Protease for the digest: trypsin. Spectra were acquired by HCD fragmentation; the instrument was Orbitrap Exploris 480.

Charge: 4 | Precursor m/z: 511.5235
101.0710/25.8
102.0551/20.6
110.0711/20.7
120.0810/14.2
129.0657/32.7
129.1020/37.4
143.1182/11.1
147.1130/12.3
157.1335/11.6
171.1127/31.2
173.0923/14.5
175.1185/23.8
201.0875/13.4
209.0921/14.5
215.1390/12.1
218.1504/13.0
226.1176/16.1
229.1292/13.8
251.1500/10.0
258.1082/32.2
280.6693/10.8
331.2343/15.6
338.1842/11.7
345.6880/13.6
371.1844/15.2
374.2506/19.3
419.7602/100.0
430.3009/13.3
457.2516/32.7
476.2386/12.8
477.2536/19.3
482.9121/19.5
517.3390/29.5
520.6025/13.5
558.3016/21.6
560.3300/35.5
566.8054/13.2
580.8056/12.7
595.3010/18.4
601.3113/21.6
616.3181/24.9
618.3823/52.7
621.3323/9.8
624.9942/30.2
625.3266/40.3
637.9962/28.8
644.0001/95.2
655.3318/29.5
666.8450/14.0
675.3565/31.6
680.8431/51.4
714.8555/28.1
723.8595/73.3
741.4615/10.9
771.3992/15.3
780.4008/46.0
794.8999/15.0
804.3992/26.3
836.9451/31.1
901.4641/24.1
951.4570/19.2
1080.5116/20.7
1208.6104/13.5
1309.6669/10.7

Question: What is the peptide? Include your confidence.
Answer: LGAELLHTKEFEDWAKR
Reliability: confident

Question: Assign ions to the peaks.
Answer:
644.0001 y16+++
723.8595 y11++
780.4008 y12++
625.3266 y15+++ isotope
560.3300 y4+
129.0657 internal GA
258.1082 internal GAE
675.3565 y5+
171.1127 b2+
836.9451 y13++
624.9942 y15+++
655.3318 y10++
714.8555 y11-H2O++
804.3992 y6+
101.0710 internal GA-CO
901.4641 y14++
175.1185 y1+
601.3113 y14+++
558.3016 y13+++
110.0711 immonium H
1080.5116 y8+
102.0551 immonium E
482.9121 y11+++
374.2506 y3+
951.4570 y7+
771.3992 y12-H2O++
173.0923 internal AE-CO
120.0810 immonium F
1208.6104 y9+
520.6025 y12+++
201.0875 internal AE
476.2386 y7++
338.1842 y5++
143.1182 a2+
280.6693 y4++
1309.6669 y10+
251.1500 internal LH

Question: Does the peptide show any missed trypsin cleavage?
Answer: 2: after K9 and K16.

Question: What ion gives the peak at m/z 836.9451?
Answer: m/z 836.9451: y13++, the last 13 residues (LLHTKEFEDWAKR), charge 2+.

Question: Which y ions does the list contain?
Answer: y1, y3, y4, y5, y6, y7, y8, y9, y10, y11, y12, y13, y14, y15 and y16.

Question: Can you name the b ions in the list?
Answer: b2.